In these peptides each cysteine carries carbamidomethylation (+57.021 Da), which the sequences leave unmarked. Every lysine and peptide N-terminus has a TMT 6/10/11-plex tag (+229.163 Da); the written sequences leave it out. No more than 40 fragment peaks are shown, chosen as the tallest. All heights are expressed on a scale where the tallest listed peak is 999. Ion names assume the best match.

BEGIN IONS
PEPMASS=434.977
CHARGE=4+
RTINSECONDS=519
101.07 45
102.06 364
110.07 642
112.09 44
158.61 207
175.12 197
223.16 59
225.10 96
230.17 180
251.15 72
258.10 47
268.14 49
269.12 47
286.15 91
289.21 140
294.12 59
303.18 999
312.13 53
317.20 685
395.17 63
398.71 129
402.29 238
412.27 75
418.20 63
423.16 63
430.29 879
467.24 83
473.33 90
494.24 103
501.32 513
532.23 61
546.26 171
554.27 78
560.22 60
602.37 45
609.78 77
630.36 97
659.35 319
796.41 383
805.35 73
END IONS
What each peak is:
175.12  y1 +R
303.18  y2 +Q
418.20  y3 +D
546.26  y4 +Q
659.35  y5 +L
796.41  y6 +H
398.71  y6^2+
467.24  y7^2+ +H
554.27  y9^2+ +SS
317.20  b1 +S
430.29  b2 +L
501.32  b3 +A
630.36  b4 +E
286.15  y2-NH3
609.78  y10-H2O^2+
412.27  b2-H2O
289.21  a1
402.29  a2
473.33  a3
602.37  a4
223.16  internal HL-CO
225.10  internal SH
251.15  internal HL
294.12  internal SSH-H2O
312.13  internal SSH
494.24  internal HLQD
101.07  imm(Q)
102.06  imm(E)
110.07  imm(H)
112.09  imm(R-NH3)
230.17  cleaved tag
Match: SLAESSHHLQDQR (0.99)
Mods: only the fixed ones; Molecular formula: C69[13C]4H118N23[15N]O25; Matched intensity: 91%; Protein match: Plakophilin-3 (PKP3, A0A8V0ZFK0); Observed mass: 1735.879 Da

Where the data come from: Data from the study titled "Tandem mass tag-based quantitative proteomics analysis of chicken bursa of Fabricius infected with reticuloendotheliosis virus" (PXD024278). The sample material stems from Gallus gallus. The study examines how reticuloendotheliosis virus infection changes the proteome of the chicken bursa of Fabricius over time. Uninfected control chickens were compared with chickens 7, 14, 21 and 28 days after intraperitoneal infection, three chickens per group, using TMT labelling with all groups pooled in each multiplexed set. The sample: strain: specific-pathogen-free chicken; material: bursa of Fabricius; fraction: 5. The protease used was trypsin. Instrument used: Q Exactive Plus. Fragmentation used: HCD.